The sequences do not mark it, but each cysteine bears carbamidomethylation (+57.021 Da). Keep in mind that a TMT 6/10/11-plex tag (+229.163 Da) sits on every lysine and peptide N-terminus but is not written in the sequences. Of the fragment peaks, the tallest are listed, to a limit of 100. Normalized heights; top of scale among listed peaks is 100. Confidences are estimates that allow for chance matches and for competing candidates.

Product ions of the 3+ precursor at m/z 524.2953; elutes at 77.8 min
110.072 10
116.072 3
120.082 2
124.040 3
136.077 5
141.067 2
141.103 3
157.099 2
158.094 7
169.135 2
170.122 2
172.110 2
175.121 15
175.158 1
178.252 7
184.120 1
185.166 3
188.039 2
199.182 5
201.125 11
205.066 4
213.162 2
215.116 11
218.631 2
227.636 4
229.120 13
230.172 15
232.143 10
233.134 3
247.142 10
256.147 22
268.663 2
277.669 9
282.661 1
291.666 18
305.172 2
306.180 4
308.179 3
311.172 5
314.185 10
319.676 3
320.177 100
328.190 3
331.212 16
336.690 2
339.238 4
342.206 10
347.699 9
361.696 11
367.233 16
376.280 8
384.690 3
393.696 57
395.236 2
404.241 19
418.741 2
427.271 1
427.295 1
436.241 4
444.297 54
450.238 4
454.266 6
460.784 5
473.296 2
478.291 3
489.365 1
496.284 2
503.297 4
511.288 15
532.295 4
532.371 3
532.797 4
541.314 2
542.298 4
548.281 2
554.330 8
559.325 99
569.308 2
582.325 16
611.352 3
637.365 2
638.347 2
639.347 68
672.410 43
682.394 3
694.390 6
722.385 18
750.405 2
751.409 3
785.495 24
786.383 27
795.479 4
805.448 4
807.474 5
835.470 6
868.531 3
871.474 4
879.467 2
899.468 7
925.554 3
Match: HSGAGM[+15.9949]LIDIVGR
Confidence: 0.99
PTMs: oxidation on M6
Formula: C64[13C]4H116N19[15N]O20S
Monoisotopic mass: 1569.8500 Da
Precursor error: +8.9 ppm
Cleavages seen: 12 of 12
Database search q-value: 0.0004
Neutral mass: 1569.864 Da
Stretches of unproven order: none
Explained peaks: 175.121 is y1; 232.143 is y2; 331.212 is y3; 444.297 is y4; 559.325 is y5; 672.410 is y6; 785.495 is y7; 367.233 is b1; 184.120 is b1(2+); 454.266 is b2; 227.636 is b2(2+); 511.288 is b3; 256.147 is b3(2+); 582.325 is b4; 291.666 is b4(2+); 639.347 is b5; 320.177 is b5(2+); 786.383 is b6; 393.696 is b6(2+); 899.468 is b7; 450.238 is b7(2+); 158.094 is y1-NH3; 215.116 is y2-NH3; 314.185 is y3-NH3; 427.271 is y4-NH3; 541.314 is y5-H2O; 542.298 is y5-NH3; 868.531 is y8-CH4SO; 925.554 is y9-CH4SO; 218.631 is b2-H2O(2+); 247.142 is b3-H2O(2+); 282.661 is b4-H2O(2+); 311.172 is b5-H2O(2+); 722.385 is b6-CH4SO; 384.690 is b6-H2O(2+); 835.470 is b7-CH4SO; 339.238 is a1; 554.330 is a4; 611.352 is a5; 871.474 is a7; 157.099 is int. VG; 185.166 is int. IV-CO; 201.125 is int. ID-CO; 205.066 is int. GM[+15.9949]; 213.162 is int. IV; 229.120 is int. ID; 328.190 is int. DIV; 342.206 is int. LID; 110.072 is H immonium; 230.172 is cleaved tag

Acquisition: The sample material stems from Desulfitobacterium hafniense DCB-2. The sample: strain: DCB-2; material: cells; extract: OFF-Gel peptide fraction; fraction: 09. Proteins were digested with trypsin. Instrument: Orbitrap Fusion Lumos, HCD.